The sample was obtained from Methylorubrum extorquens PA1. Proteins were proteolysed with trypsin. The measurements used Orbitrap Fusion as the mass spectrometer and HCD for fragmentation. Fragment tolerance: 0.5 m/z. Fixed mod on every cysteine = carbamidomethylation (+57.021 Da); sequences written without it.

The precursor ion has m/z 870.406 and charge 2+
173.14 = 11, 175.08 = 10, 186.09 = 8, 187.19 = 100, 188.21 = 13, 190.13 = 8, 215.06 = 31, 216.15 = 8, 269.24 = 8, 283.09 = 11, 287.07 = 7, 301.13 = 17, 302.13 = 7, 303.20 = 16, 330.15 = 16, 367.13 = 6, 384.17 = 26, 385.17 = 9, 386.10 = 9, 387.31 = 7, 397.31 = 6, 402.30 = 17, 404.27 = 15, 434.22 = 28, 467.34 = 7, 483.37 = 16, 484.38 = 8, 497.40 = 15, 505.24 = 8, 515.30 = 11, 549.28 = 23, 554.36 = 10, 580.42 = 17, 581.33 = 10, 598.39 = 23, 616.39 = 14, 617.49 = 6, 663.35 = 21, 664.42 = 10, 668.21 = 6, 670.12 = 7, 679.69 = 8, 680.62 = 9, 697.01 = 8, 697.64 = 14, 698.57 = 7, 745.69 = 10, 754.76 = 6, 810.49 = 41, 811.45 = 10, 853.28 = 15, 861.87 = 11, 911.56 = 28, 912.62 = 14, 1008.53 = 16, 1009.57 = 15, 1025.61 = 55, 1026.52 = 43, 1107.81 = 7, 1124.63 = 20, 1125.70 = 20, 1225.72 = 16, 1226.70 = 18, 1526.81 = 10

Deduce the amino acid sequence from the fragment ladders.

A precursor at m/z 870.406 with charge 2+ means a neutral mass of 1738.797 Da.

The y series is read from the C-terminus and starts from water plus a proton (19.018):
y1 175.08: +156.06 = R
y2 303.20: +128.12 = K/Q
y3 434.22: +131.02 = M
y4 549.28: +115.06 = D
y5 663.35: +114.07 = N
y6 810.49: +147.14 = F
y7 911.56: +101.07 = T
y8 1025.61: +114.05 = N
y9 1124.63: +99.02 = V
y10 1225.72: +101.09 = T
End of the y ladder to MH+: 514.08 = a gap (residues unknown)

The b ladder begins at 1.007 (a proton) and is read from the N-terminus:
b2 215.06: +214.05 = perhaps D + V, or L/I + T (order unknown)
b3 330.15: +115.09 = D
b5 515.30: +185.15 = perhaps A + N, or G + K/Q (order unknown)
b6 616.39: +101.09 = T

These steps get as far as [214.05]D[185.15]TVNTFNDM(K/Q)R, leaving the gaps open.

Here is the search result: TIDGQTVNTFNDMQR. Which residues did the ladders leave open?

- TI: calculated 214.132, observed 214.05
- GQ: calculated 185.080, observed 185.15
Calculated mass 1738.794 Da; observed 1738.797 Da.

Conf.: very high
Fragment ions:
175.08 → y1
303.20 → y2
434.22 → y3
549.28 → y4
663.35 → y5
810.49 → y6
911.56 → y7
1025.61 → y8
1124.63 → y9
1225.72 → y10
215.06 → b2
330.15 → b3
515.30 → b5
616.39 → b6
1008.53 → y8-NH3
697.01 → y12-H2O²⁺
497.40 → b5-H2O
598.39 → b6-H2O
187.19 → a2
617.49 → b6 iso1
664.42 → y5 iso1
912.62 → y7 iso1
1026.52 → y8 iso1